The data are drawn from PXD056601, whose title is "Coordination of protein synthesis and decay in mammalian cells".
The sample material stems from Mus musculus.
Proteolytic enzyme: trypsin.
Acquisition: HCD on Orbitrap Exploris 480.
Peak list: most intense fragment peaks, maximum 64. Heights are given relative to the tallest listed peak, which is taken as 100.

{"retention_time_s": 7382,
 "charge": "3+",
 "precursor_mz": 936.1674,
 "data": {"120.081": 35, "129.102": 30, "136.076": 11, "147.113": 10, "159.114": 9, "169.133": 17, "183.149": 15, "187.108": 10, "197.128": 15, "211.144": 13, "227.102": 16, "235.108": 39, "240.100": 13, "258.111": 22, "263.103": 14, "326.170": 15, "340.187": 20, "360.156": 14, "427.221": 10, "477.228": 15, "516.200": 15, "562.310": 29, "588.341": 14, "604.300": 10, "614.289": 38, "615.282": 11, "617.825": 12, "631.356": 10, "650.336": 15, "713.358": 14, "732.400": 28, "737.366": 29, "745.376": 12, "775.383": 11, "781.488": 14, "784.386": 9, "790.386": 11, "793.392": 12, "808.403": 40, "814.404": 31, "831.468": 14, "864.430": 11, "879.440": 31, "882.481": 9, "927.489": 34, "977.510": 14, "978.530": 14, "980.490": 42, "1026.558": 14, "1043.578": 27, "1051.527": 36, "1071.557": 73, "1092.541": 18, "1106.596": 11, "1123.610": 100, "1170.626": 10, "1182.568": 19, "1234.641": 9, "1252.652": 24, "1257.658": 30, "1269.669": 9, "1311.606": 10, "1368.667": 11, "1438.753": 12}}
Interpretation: DFPLESIKLPEVSVEPVLTVHSENK
Probability: 0.99
Modifications: none | Molecular formula: C127H204N30O41 | Calculated mass: 2805.4800 Da | Precursor error: +0.1 ppm | Protein: Pinin (Pnn, O35691)
Assigned peaks:
* 147.113 = y1
* 477.228 = y4
* 614.289 = y5
* 713.358 = y6
* 814.404 = y7
* 927.489 = y8
* 1026.558 = y9
* 1123.610 = y10
* 562.310 = y10++
* 1252.652 = y11
* 1438.753 = y13
* 263.103 = b2
* 360.156 = b3
* 1043.578 = b9
* 1269.669 = b11
* 129.102 = y1-H2O
* 1234.641 = y11-H2O
* 617.825 = y11-H2O++
* 784.386 = b7-H2O
* 235.108 = a2
* 326.170 = internal PEV
* 340.187 = internal PLE
* 427.221 = internal PLES
* 120.081 = imm. F
Further peaks fit a co-eluting peptide: EKLC(+57.02)YVALDFEQEMATAASSSSLEK (3+, m/z 936.44): y6 650.336, y7 737.366, b6 793.392, y8 808.403, b7 864.430, y9 879.440, b8 977.510, y10 980.490, y11 1051.527, b9 1092.541, y12 1182.568, y13 1311.606